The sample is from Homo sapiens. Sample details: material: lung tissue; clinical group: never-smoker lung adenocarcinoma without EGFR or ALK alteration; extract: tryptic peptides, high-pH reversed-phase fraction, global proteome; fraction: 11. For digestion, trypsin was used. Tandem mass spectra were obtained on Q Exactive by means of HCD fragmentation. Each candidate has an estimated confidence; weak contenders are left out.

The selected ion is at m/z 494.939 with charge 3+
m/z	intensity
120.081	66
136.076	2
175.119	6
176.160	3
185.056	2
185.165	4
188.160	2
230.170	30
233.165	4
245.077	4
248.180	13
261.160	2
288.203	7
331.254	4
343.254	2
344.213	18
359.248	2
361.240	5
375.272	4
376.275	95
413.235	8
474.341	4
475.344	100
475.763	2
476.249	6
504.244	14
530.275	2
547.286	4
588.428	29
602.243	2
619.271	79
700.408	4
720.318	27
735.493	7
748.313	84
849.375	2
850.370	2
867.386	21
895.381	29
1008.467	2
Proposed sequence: [TMT6plex]-NC[Carbamidomethyl]DEFLVK[TMT6plex]
Assignment confidence: 99%
Modifications: a TMT 6/10/11-plex tag on the N-terminus, carbamidomethylation on C2 and a TMT 6/10/11-plex tag on K8; Calculated monoisotopic mass: 1481.7954 Da; Bonds covered: 7 of 7; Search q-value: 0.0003; From protein: Cytoplasmic aconitate hydratase (ACO1, P21399); Protein's organism: Homo sapiens; Order not fixed by the main ion series: none
Annotation:
- y2, 475.344
- y1, 376.275
- b4, 748.313
- b3, 619.271
- Imm-F, 120.081
- intact tag, 230.170
- b5, 895.381
- y3, 588.428
- a4, 720.318
- a5, 867.386
- b1, 344.213
- b2, 504.244
- y4, 735.493
- a2, 476.249
- internal-FL-CO, 233.165
- internal-DE, 245.077
- y1-NH3, 359.248
- b3-NH3, 602.243
- b6, 1008.467
- internal-FL, 261.160